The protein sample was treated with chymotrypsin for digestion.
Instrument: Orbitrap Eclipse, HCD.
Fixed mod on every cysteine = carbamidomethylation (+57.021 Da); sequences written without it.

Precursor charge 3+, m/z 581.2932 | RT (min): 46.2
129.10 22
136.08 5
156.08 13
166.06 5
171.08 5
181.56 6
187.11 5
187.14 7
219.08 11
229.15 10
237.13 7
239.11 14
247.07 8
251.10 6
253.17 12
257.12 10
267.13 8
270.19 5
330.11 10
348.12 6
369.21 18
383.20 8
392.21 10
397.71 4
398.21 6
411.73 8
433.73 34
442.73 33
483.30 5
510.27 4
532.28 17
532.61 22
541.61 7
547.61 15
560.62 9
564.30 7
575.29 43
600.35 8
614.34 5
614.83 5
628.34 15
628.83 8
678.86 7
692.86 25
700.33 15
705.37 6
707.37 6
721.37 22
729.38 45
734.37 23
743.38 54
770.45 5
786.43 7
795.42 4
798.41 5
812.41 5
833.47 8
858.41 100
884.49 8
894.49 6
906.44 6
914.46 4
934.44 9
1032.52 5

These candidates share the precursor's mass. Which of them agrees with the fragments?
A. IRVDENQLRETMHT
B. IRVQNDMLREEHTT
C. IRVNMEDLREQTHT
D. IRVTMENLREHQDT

Option C: IRVNMEDLREQTHT.

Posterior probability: 0.99
Ions assigned: [(858.41, "b7"), (743.38, "b6"), (575.29, "prec-H2O^3+"), (433.73, "y7-H2O^2+"), (442.73, "y7^2+"), (692.86, "b11^2+"), (734.37, "b12-H2O^2+"), (239.11, "y2-H2O"), (253.17, "b2-NH3"), (257.12, "y2"), (628.83, "b10^2+"), (564.30, "b9^2+"), (483.30, "b4"), (270.19, "b2"), (614.34, "b5")]